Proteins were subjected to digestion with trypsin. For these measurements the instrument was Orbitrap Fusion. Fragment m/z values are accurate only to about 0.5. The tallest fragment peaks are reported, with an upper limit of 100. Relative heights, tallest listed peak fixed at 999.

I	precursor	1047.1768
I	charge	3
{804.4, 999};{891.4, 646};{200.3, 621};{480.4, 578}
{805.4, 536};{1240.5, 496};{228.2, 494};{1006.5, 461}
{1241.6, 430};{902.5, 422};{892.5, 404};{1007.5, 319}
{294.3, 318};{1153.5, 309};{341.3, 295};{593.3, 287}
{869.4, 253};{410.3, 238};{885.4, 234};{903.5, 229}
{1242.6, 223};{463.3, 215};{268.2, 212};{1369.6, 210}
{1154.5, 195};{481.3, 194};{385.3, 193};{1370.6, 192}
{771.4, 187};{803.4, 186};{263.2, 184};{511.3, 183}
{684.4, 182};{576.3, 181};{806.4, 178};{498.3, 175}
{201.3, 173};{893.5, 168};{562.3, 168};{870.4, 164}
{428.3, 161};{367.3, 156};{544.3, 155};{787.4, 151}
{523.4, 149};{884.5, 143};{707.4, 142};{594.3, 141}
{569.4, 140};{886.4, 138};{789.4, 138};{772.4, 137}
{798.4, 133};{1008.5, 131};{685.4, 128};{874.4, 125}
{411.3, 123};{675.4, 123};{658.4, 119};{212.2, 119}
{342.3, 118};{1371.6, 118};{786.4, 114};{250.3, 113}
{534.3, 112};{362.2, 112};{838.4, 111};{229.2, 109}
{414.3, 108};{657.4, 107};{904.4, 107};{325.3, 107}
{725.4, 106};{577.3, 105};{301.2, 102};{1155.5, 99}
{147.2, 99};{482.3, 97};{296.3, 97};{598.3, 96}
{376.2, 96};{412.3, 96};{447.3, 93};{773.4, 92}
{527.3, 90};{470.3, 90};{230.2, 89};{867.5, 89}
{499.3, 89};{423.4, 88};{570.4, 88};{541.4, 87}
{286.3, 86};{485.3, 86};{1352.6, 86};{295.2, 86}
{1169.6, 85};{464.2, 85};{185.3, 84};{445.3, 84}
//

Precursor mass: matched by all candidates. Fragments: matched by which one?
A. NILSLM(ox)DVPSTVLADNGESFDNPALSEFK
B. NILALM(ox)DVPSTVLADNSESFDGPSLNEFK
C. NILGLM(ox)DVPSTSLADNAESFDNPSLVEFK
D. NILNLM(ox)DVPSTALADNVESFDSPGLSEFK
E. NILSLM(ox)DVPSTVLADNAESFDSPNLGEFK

E, that is, NILSLM(ox)DVPSTVLADNAESFDSPNLGEFK.

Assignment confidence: very high
Fragment matches:
147.2,y1 +K
294.3,y2 +F
212.2,y3(2+) +E
480.4,y4 +G
593.3,y5 +L
707.4,y6 +N
804.4,y7 +P
891.4,y8 +S
1006.5,y9 +D
1153.5,y10 +F
1240.5,y11 +S
1369.6,y12 +E
228.2,b2 +NI
341.3,b3 +L
428.3,b4 +S
541.4,b5 +L
803.4,b7 +M(ox)D
902.5,b8 +V
463.3,y4-17
576.3,y5-17
787.4,y7-17
1352.6,y12-17
523.4,b5-18
884.5,b8-18
885.4,b8-17
200.3,a2
786.4,y7-18 or b7-17
874.4,y8-17 or a8
1169.6,b11-18 or y22(2+)
464.2,y4-17 isotope
481.3,y4 isotope
594.3,y5 isotope
805.4,y7 isotope
886.4,b8-17 isotope
892.5,y8 isotope
903.5,b8 isotope
1007.5,y9 isotope
1154.5,y10 isotope
1241.6,y11 isotope
1370.6,y12 isotope